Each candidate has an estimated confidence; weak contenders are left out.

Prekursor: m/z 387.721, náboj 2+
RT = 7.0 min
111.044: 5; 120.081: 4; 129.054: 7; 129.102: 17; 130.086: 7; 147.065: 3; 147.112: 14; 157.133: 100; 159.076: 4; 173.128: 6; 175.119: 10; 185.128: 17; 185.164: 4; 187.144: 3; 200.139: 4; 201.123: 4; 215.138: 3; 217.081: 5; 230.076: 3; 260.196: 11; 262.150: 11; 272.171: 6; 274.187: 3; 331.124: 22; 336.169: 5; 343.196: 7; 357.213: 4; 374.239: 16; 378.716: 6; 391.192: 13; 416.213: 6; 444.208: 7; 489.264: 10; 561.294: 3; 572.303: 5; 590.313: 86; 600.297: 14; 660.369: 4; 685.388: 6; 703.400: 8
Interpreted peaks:
147.11,y1 +K
260.20,y2 +L
374.24,y3 +N
489.26,y4 +D
590.31,y5 +T
703.40,y6 +L
185.13,b2 +AL
129.10,y1-H2O
130.09,y1-NH3
357.21,y3-NH3
572.30,y5-H2O
685.39,y6-H2O
343.20,y6-H2O++
157.13,a2
378.72,prec-H2O++
187.14,int LT-CO
215.14,int LT
217.08,int TD
230.08,int DN
331.12,int TDN
444.21,int LTDN
Matches:
1) ALTDNLK: 99%
PTMs: none
Intensity explained: 76%
Source protein: Uncharacterized protein (DDB_G0273247, Q557C7)
Location: 819-825
Species: Dictyostelium discoideum
Precursor neutral mass: 773.427 Da
Stretches of unproven order: none

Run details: Organisms in this study: Dictyostelium discoideum and Salmonella enterica subsp. enterica serovar Typhimurium str. 14028S. Sample conditions: fraction: gel slice 3. The protease used was trypsin. Note that the data were acquired on Q Exactive with HCD fragmentation.